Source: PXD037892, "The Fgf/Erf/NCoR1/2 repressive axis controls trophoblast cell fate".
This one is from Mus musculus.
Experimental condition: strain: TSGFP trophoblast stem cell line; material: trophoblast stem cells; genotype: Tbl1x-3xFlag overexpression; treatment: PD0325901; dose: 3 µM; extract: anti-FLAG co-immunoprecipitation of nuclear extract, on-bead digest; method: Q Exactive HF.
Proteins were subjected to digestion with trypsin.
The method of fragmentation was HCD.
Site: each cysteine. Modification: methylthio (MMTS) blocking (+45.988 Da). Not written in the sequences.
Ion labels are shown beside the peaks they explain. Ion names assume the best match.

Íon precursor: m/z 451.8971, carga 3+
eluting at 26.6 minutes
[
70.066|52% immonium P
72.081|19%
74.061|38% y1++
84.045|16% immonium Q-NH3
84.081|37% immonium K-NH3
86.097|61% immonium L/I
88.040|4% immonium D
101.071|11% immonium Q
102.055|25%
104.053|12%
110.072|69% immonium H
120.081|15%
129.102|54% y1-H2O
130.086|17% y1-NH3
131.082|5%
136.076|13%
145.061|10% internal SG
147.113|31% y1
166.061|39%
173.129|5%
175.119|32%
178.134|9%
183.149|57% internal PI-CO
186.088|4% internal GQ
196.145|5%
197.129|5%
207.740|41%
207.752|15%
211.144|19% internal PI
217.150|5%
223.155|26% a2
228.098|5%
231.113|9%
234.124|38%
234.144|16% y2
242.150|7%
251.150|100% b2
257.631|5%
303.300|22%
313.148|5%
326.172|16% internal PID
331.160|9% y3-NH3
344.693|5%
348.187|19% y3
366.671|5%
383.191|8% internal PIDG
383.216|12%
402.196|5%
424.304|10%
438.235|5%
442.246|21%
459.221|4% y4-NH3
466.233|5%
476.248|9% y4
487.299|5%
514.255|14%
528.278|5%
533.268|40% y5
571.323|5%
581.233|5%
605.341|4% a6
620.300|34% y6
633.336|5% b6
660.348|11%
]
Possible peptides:
1. LHPIDGTSGQNSK, 99%
PTMs: none | Elemental formula: C56H92N18O21 | Theoretical neutral mass: 1352.6684 Da | Precursor mass error: +0.8 ppm | Intensity explained: 63% | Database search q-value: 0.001 | From protein: Inactive tyrosine-protein kinase PRAG1 (Prag1, Q571I4) | Location: 649-661 | Residues the ladder does not order: L1-H2, P3-G6